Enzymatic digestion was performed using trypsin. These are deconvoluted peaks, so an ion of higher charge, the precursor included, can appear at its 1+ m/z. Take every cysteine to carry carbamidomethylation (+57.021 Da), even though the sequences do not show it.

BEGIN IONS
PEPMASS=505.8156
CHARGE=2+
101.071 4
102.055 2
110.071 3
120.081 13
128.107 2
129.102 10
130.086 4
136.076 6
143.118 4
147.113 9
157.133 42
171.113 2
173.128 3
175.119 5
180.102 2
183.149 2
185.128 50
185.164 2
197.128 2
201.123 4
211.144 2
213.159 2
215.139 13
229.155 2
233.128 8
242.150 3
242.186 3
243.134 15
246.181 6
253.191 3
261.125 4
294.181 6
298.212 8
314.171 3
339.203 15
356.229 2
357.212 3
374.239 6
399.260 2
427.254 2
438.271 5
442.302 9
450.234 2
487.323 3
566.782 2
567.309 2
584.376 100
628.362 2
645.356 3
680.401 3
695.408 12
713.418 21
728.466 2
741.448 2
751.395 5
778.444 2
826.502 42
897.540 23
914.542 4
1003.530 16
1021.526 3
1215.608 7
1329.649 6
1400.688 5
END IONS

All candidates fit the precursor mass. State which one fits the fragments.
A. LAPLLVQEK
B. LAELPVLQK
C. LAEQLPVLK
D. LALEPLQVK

Answer: D
The b and y ion matches total 4 for A, 8 for B, 5 for C and 12 for D.

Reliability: 99%
Peaks accounted for: 147.113 y1 | 246.181 y2 | 374.239 y3 | 487.323 y4 | 584.376 y5 | 713.418 y6 | 357.212 y6++ | 826.502 y7 | 897.540 y8 | 185.128 b2 | 298.212 b3 | 427.254 b4 | 129.102 y1-H2O | 130.086 y1-NH3 | 229.155 y2-NH3 | 356.229 y3-H2O | 695.408 y6-H2O | 157.133 a2 | 399.260 a4 | 183.149 int. PL-CO | 211.144 int. PL | 215.139 int. LE-CO | 242.150 int. LQ | 243.134 int. LE | 314.171 int. ALE | 339.203 int. PLQ | 438.271 int. PLQV | 101.071 Q immonium | 102.055 E immonium